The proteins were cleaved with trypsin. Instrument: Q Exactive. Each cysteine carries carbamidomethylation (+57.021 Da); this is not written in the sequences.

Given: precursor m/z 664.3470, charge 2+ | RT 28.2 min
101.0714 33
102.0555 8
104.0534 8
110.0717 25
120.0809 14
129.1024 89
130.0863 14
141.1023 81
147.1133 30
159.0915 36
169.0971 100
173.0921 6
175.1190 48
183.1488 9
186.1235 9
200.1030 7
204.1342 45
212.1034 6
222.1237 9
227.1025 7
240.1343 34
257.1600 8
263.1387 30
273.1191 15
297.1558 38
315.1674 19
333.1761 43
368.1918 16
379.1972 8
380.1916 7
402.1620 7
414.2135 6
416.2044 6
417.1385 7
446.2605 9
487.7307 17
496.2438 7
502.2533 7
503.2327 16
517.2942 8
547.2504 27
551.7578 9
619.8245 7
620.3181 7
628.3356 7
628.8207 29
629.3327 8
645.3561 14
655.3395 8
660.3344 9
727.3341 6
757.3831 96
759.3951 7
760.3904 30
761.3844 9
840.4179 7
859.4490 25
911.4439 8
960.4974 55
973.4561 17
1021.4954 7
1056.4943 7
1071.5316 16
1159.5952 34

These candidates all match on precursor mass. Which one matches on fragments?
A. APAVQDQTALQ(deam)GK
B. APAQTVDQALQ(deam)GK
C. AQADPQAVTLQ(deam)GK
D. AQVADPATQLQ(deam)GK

APAQTVDQALQ(deam)GK, listed as B.

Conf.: 0.99
Peak identities:
| m/z | ion |
|---|---|
| 101.07 | imm(Q) |
| 129.10 | y1-H2O |
| 130.09 | y1-NH3 |
| 141.10 | a2 |
| 147.11 | y1 |
| 169.10 | b2 |
| 186.12 | y2-H2O |
| 200.10 | int(AQ) |
| 204.13 | y2 |
| 222.12 | b3-H2O |
| 240.13 | b3 |
| 297.16 | int(PAQ) |
| 315.17 | y3-H2O |
| 333.18 | y3 |
| 368.19 | b4 |
| 446.26 | y4 |
| 517.29 | y5 |
| 619.82 | y12-H2O 2+ |
| 620.32 | y12-NH3 2+ |
| 628.34 | y6-NH3 |
| 628.82 | y12 2+ |
| 645.36 | y6 |
| 655.34 | prec-H2O 2+ |
| 760.39 | y7 |
| 859.45 | y8 |
| 960.50 | y9 |
| 1071.53 | y10-NH3 |
| 1159.60 | y11 |